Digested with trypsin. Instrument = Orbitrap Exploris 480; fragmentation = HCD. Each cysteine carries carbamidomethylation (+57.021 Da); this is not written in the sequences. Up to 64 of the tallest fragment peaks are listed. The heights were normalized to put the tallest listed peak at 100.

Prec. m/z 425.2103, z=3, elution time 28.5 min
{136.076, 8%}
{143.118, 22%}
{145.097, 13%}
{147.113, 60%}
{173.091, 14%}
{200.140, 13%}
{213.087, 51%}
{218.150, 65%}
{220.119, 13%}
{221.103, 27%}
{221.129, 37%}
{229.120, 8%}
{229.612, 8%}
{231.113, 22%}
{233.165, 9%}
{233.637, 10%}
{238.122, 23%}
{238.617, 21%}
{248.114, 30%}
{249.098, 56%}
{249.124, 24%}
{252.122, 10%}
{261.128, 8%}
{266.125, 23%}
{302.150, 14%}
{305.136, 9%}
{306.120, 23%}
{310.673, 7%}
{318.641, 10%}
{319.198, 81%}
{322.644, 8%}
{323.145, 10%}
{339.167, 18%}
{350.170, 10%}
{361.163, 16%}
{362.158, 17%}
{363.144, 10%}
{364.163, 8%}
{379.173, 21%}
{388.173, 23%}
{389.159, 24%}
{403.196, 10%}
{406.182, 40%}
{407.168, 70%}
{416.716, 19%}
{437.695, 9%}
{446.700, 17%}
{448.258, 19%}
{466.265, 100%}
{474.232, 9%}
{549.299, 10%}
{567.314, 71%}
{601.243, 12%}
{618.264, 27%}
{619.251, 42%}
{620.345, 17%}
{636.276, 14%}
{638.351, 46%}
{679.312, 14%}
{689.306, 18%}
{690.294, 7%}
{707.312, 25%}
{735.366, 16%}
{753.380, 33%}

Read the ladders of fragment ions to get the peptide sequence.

The 3+ precursor at m/z 425.2103 corresponds to a neutral mass of 1272.609 Da.

y series, read from the C-terminus, beginning at water plus a proton (19.018):
y1 147.113: +128.095 = K
y2 218.150: +71.037 = A
y3 319.198: +101.048 = T
y4 466.265: +147.067 = F
y5 567.314: +101.049 = T
y6 638.351: +71.037 = A
y7 753.380: +115.029 = D
MH+ - last y ion: 520.24 = a stretch that the mass alone does not identify

b ions: N-terminus first, starting mass one proton (1.007):
b2 266.125: +265.118 = a gap that may be H + Q (this step gives no order)
b3 323.145: +57.020 = G
b(n) 636.276: +313.131 = a stretch that the mass alone does not identify
b(n) 707.312: +71.036 = A

Between the cleavages of b 323.145 and y 753.380, by the precursor mass: 198.10 = a gap that may be P + T (this step gives no order)

Together the steps give [gap 265.118]G[gap 198.10]DATFTAK, with each open stretch written as its mass.

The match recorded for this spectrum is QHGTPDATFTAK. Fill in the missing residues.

265.118: QH, 265.117 by calculation
198.10: TP, 198.100 by calculation
Peptide mass: 1272.610 Da (calculated).

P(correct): 0.99
Explained peaks:
145.097,internal-AT-CO
147.113,y(1)
173.091,internal-AT
200.140,y(2)-H2O
213.087,internal-PD
218.150,y(2)
221.129,internal-TF-CO
231.113,internal-TF-H2O
233.637,y(4)²⁺
248.114,b(2)-H2O
249.098,b(2)-NH3
249.124,internal-TF
252.122,b(5)-H2O²⁺
261.128,b(5)²⁺
266.125,b(2)
305.136,b(3)-H2O
306.120,b(3)-NH3
310.673,y(6)-H2O²⁺
318.641,b(6)²⁺
319.198,y(3)
323.145,b(3)
350.170,internal-TFT
406.182,b(4)-H2O
407.168,b(4)-NH3
416.716,y(8)-H2O²⁺
448.258,y(4)-H2O
466.265,y(4)
549.299,y(5)-H2O
567.314,y(5)
618.264,b(6)-H2O
619.251,b(6)-NH3
620.345,y(6)-H2O
636.276,b(6)
638.351,y(6)
679.312,a(7)
689.306,b(7)-H2O
707.312,b(7)
735.366,y(7)-H2O
753.380,y(7)